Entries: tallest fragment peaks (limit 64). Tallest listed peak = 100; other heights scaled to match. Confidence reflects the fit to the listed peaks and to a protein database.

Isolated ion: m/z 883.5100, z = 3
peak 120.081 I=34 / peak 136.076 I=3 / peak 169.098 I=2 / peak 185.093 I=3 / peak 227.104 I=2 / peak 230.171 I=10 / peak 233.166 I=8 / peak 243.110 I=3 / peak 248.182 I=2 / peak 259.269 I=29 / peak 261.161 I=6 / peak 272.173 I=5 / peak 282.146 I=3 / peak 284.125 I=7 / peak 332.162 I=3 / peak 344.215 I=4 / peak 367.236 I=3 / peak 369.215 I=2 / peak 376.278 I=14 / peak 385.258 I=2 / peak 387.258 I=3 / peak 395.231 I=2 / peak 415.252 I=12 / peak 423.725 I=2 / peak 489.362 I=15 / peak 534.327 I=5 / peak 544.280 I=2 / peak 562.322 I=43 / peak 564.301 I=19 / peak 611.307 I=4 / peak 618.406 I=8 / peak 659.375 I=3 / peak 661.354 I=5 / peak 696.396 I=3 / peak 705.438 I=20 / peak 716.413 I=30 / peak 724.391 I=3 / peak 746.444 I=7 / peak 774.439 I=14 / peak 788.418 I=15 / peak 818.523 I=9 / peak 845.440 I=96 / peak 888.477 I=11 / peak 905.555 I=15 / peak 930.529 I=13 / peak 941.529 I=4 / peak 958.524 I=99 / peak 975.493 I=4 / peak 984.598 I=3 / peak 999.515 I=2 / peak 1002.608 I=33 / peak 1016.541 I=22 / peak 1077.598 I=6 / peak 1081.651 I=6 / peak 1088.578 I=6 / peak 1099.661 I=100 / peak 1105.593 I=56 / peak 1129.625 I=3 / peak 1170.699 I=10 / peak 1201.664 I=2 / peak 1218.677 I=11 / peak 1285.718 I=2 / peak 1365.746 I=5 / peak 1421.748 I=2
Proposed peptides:
- (tmt)-NAFPEGLFIFLAPPSLSELK(tmt), 0.99
Theoretical neutral mass: 2647.5031 Da
Error: +1.9 ppm
Matched intensity: 78%
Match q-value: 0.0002
Residues whose order the peaks leave open: none
Peaks accounted for: 120.081 = Imm-F; 169.098 = int(AP); 185.093 = int(PS); 227.104 = int(PE); 230.171 = intact tag; 233.166 = int(LF-CO); 261.161 = int(LF); 282.146 = int(PPS); 284.125 = int(PEG); 344.215 = b1; 376.278 = y1; 387.258 = a2; 395.231 = int(PPSL); 415.252 = b2; 489.362 = y2; 534.327 = a3; 544.280 = int(PEGLF); 562.322 = b3; 611.307 = int(PPSLSE); 618.406 = y3; 659.375 = b4; 705.438 = y4; 788.418 = b5; 818.523 = y5; 845.440 = b6; 905.555 = y6; 930.529 = a7; 958.524 = b7; 984.598 = y7-H2O; 1002.608 = y7; 1077.598 = a8; 1081.651 = y8-H2O; 1099.661 = y8; 1105.593 = b8; 1170.699 = y9; 1218.677 = b9; 1365.746 = b10

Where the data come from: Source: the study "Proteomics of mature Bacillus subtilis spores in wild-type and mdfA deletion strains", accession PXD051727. The sample was prepared from Bacillus subtilis PY79. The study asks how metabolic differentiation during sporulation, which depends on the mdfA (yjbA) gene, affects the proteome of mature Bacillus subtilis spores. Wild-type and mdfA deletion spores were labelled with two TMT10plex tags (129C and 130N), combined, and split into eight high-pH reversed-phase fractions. Digestion of the proteins employed trypsin. The data come from Orbitrap Fusion.